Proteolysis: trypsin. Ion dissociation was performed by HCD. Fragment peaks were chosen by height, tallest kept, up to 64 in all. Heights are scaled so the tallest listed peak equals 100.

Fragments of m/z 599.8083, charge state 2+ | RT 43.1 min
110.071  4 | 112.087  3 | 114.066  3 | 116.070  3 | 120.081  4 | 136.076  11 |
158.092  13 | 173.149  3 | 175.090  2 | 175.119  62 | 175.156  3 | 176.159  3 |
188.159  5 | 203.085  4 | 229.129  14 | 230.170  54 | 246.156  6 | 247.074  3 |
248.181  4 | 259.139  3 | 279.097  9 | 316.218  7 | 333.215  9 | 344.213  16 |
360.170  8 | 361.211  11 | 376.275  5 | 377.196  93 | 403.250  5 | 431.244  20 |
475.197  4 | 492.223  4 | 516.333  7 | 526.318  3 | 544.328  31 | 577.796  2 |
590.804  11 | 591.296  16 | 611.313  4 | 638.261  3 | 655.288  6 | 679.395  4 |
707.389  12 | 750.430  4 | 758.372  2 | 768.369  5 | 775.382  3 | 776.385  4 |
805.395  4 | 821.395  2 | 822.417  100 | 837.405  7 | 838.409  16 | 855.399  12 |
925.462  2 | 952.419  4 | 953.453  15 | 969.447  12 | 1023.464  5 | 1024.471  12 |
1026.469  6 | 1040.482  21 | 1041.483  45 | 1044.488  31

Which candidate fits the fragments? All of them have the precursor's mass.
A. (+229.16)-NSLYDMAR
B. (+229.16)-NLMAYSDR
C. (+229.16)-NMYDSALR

A fits best. Ion types: b and y; matched: 13 for A, 3 for B and 3 for C.

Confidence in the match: 0.99
Peak labels: 175.119 y1 +R; 246.156 y2 +A; 377.196 y3 +M; 492.223 y4 +D; 655.288 y5 +Y; 768.369 y6 +L; 855.399 y7 +S; 344.213 b1 +(+229.16)-N; 431.244 b2 +S; 544.328 b3 +L; 707.389 b4 +Y; 822.417 b5 +D; 953.453 b6 +M; 158.092 y1-NH3; 229.129 y2-NH3; 360.170 y3-NH3; 475.197 y4-NH3; 638.261 y5-NH3; 526.318 b3-H2O; 805.395 b5-NH3; 316.218 a1; 403.250 a2; 516.333 a3; 679.395 a4; 925.462 a6; 590.804 precursor-H2O²⁺; 591.296 precursor-NH3²⁺; 175.090 int. MA-CO; 203.085 int. MA; 247.074 int. DM; 279.097 int. YD; 112.087 Imm-R-NH3; 136.076 Imm-Y; 230.170 intact tag